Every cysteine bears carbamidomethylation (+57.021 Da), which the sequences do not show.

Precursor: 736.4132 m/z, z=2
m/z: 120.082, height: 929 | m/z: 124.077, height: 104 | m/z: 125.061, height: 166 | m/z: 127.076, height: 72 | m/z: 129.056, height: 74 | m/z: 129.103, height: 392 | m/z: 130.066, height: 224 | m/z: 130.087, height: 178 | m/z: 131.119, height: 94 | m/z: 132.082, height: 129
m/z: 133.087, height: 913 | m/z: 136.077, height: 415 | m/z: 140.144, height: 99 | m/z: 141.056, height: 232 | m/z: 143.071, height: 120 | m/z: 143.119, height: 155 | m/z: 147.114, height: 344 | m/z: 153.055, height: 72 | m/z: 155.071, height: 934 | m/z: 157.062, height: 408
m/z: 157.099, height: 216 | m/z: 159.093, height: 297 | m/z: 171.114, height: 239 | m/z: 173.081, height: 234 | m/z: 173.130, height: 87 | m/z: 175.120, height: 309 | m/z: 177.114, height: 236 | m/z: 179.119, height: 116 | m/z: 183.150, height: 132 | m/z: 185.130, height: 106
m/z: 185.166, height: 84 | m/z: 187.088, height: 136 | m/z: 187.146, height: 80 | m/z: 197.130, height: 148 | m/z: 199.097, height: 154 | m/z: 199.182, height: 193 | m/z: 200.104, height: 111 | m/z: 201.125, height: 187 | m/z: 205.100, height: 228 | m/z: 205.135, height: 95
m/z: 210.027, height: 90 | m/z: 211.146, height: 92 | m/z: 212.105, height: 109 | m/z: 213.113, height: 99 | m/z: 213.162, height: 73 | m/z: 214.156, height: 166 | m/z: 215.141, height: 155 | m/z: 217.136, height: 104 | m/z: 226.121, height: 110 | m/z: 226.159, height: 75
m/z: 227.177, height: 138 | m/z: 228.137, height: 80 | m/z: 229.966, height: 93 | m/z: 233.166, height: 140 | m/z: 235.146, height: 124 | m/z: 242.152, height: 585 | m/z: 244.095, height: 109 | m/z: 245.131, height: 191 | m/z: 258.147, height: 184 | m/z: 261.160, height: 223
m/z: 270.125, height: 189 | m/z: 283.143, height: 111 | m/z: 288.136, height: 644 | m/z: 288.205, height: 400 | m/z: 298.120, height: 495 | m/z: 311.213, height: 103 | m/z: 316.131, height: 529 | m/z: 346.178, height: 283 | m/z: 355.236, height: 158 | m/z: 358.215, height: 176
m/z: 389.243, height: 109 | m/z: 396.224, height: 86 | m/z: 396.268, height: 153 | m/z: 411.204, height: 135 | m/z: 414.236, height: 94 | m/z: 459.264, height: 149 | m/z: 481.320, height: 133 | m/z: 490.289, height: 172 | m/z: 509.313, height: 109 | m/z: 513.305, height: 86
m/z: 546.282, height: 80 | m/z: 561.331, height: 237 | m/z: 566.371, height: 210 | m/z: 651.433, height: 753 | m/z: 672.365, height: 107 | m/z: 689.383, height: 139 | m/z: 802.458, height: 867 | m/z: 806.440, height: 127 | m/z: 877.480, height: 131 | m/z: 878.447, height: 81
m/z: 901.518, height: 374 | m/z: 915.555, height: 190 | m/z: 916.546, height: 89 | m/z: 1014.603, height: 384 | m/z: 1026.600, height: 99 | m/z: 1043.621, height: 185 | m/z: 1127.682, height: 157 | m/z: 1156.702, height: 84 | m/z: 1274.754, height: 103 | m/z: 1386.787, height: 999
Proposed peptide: EWIQIIQATIEK
Posterior probability: 99%
PTMs: none
Calculated mass: 1470.8082 Da
Species: Homo sapiens
Observed mass: 1470.812 Da
Order not shown by the fragments: E1-W2, I10-E11
Annotation: 147.114 -> y1; 389.243 -> y3; 490.289 -> y4; 561.331 -> y5; 689.383 -> y6; 915.555 -> y8; 1043.621 -> y9; 1156.702 -> y10; 316.131 -> b2; 129.103 -> y1-H2O; 130.087 -> y1-NH3; 258.147 -> y2-H2O; 672.365 -> y6-NH3; 1026.600 -> y9-NH3; 513.305 -> y9-H2O++; 298.120 -> b2-H2O; 411.204 -> b3-H2O; 288.136 -> a2; 355.236 -> internal-IQI; 414.236 -> internal-IQAT; 159.093 -> W immonium

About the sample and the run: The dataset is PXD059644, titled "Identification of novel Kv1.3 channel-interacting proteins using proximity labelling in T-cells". In terms of species, the sample is from Homo sapiens. Conditions of this sample: strain: Jurkat clone E6-1; material: cells; medium: RPMI-1640 with 10% FBS. Protein cleavage by trypsin. The instrument used was Q Exactive. These are deconvoluted peaks, so an ion of higher charge, the precursor included, can appear at its 1+ m/z.